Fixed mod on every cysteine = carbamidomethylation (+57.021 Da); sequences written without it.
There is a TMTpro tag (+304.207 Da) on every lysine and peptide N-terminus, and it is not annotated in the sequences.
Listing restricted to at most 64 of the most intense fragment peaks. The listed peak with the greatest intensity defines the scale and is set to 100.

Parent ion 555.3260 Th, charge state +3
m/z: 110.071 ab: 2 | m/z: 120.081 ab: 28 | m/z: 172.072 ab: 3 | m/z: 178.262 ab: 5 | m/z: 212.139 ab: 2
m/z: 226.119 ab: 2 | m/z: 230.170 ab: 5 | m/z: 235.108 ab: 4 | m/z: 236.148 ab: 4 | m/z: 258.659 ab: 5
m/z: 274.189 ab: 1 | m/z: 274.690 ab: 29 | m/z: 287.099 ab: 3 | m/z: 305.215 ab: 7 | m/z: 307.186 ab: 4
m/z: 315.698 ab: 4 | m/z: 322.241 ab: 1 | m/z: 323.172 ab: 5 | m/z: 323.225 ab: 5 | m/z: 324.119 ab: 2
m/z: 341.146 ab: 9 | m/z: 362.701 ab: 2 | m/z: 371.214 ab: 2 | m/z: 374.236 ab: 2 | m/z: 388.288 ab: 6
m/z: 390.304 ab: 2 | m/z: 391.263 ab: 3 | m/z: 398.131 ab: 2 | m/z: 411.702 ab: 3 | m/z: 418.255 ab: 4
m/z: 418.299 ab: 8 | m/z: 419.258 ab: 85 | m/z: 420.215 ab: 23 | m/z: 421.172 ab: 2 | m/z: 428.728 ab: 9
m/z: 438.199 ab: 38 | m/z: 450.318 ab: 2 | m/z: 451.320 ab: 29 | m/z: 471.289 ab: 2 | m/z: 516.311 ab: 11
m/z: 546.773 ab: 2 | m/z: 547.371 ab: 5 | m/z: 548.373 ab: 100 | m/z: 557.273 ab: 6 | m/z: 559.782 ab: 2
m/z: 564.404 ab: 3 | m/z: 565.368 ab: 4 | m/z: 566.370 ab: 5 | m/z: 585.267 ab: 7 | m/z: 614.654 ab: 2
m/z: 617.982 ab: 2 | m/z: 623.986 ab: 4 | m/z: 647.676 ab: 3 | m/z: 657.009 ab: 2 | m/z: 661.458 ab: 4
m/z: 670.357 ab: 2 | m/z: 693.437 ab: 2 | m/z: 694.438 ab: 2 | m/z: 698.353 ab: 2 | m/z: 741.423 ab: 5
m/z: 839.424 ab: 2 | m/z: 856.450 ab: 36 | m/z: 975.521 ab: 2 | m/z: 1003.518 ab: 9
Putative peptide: NPPQDFLPK
ID confidence: 99%
Formula: C65[13C]14H124N14[15N]4O20
Precursor error: -1.7 ppm
Share of listed intensity explained: 72%
Bond coverage: 7 of 8
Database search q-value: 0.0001
Protein: MICOS complex subunit Mic27 (Apool, Q78IK4)
Protein positions: 106-114
Protein's organism: Mus musculus
Observed mass: 1662.956 Da
Order not fixed by the main ion series: P3-Q4
Explained peaks: imm F (120.081), internal PQ (226.119), y2^2+ (274.690), whole tag (305.215), internal PPQ (323.172), internal PQD (341.146), a1 (391.263), b1 (419.258), internal PPQD (438.199), y1 (451.320), b2 (516.311), y2 (548.373), internal PPQDF (585.267), y3 (661.458), internal PPQDFL (698.353), b4 (741.423), b5-NH3 (839.424), b5 (856.450), a6 (975.521), b6 (1003.518)

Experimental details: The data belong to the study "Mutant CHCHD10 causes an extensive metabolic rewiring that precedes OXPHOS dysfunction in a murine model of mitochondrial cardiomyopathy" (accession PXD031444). Species sampled: Mus musculus. The digest was prepared with trypsin. Recorded with HCD fragmentation (instrument: Orbitrap Fusion Lumos).